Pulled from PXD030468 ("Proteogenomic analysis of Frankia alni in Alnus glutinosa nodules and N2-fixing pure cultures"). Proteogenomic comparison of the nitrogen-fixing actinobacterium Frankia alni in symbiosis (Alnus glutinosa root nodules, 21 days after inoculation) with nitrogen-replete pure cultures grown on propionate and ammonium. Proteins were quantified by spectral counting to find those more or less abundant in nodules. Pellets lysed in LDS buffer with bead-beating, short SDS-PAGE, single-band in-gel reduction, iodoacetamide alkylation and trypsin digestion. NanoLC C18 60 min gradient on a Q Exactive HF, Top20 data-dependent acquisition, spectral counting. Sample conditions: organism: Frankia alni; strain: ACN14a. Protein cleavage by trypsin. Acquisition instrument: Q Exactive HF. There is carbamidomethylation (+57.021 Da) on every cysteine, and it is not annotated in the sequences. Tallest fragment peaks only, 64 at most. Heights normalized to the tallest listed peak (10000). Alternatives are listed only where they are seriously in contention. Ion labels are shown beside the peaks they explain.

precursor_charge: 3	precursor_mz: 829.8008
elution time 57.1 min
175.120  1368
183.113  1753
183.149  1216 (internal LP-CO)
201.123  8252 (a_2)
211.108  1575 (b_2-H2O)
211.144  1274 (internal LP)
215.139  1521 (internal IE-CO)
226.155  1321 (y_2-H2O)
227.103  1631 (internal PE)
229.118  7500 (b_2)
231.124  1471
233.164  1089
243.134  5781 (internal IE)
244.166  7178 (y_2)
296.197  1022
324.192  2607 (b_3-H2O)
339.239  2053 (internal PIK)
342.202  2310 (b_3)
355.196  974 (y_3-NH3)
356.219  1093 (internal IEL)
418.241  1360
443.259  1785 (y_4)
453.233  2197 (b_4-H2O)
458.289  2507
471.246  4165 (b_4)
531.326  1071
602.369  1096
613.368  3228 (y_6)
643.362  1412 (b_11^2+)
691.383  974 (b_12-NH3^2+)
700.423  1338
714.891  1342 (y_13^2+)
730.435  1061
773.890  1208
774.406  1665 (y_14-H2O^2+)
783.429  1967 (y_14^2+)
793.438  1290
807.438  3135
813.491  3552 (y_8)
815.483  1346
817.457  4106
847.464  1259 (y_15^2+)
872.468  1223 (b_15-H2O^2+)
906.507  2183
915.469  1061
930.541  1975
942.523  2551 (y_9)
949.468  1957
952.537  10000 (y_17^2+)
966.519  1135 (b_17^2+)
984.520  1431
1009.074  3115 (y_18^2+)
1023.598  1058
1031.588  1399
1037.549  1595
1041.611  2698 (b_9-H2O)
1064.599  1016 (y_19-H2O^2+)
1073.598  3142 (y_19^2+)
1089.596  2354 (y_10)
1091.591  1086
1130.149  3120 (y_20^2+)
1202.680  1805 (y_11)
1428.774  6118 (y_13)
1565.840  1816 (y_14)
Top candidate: EVIELPIKHPELFESLGIAQPK
Reliability: near certain, 99%
Precursor error: +0.8 ppm | Cleavages seen: 15 of 21 | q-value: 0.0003 | Observed mass: 2486.381 Da